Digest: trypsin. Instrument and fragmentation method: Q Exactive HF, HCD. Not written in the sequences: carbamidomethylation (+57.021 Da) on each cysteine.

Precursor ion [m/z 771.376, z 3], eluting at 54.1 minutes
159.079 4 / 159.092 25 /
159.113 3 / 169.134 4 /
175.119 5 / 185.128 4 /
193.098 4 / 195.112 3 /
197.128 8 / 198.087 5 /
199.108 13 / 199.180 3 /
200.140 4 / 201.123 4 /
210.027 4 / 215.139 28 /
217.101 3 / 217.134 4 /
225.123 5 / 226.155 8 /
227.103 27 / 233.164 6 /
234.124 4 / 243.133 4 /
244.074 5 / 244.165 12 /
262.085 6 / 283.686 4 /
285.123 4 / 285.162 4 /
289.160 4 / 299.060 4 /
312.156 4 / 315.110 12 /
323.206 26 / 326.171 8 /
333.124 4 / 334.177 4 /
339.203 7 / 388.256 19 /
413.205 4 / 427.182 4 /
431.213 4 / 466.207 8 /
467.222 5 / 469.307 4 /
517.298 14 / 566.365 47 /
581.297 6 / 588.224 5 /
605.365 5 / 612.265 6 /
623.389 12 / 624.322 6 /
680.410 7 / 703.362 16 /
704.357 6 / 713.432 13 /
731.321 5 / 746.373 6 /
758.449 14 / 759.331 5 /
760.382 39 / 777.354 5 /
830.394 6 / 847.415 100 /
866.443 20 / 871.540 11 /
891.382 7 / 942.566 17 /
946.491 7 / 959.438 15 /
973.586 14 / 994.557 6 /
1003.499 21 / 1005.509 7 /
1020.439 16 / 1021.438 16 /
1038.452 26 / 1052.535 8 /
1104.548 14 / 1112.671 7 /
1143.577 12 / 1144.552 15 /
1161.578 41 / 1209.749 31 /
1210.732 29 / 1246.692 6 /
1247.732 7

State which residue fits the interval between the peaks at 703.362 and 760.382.
Taking the difference yields 57.020, in agreement with glycine (G), residue mass 57.021.

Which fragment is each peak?
y4: 388.256
y5 +E: 517.298
y7 +GE: 703.362
y8 +G: 760.382
y9 +S: 847.415
y10 +V: 946.491
y11 +G: 1003.499
y12 +T: 1104.548
y13 +G: 1161.578
y13++: 581.297
b2 +EL: 243.133
b7: 777.354
b8 +N: 891.382
b9 +F: 1038.452
y9-NH3: 830.394
y13-H2O: 1143.577
y13-NH3: 1144.552
b2-H2O: 225.123
b3-H2O: 312.156
b4-H2O: 427.182
b6-H2O: 612.265
b7-H2O: 759.331
b9-H2O: 1020.439
b9-NH3: 1021.438
a2: 215.139
internal AL: 185.128
internal LS: 201.123
internal GFNF: 466.207

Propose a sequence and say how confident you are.
* ELSDQGFNFIGTGVSGGEEGALK	99%